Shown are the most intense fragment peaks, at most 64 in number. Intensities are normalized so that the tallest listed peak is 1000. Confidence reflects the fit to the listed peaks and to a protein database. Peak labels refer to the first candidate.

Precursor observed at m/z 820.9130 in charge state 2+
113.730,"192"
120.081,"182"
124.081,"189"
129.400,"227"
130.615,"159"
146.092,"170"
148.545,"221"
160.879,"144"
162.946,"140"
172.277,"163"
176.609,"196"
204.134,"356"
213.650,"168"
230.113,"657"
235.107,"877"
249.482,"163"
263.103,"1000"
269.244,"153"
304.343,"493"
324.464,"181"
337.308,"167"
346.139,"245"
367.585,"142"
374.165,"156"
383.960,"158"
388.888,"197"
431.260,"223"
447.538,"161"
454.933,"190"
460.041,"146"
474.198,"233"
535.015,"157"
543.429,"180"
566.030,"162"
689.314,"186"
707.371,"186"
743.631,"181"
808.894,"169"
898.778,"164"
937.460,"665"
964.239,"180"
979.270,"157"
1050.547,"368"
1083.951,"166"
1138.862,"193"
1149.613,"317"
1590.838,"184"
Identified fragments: y2+ +GK at 204.134 | y4+ +NL at 431.260 | y6+ +FE at 707.371 | y8+ +TE at 937.460 | y9+ +L at 1050.547 | y10+ +V at 1149.613 | b2+ +DF at 263.103 | b3-H2O+ at 346.139 | b4-H2O+ at 474.198 | a2+ at 235.107 | imm. F at 120.081
Candidate sequences:
* DFTQVLTEFENLGK, probability 99%
Formula: C74H113N17O25
Precursor mass error: +1.3 ppm
Intensity explained: 40%
Cleavages seen: 7 of 13
Order not fixed by the main ion series: D1-F2, T3-Q4, T7-E8, F9-E10, N11-L12, G13-K14

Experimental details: Proteins were cut into peptides with trypsin. Spectrometer: Q Exactive.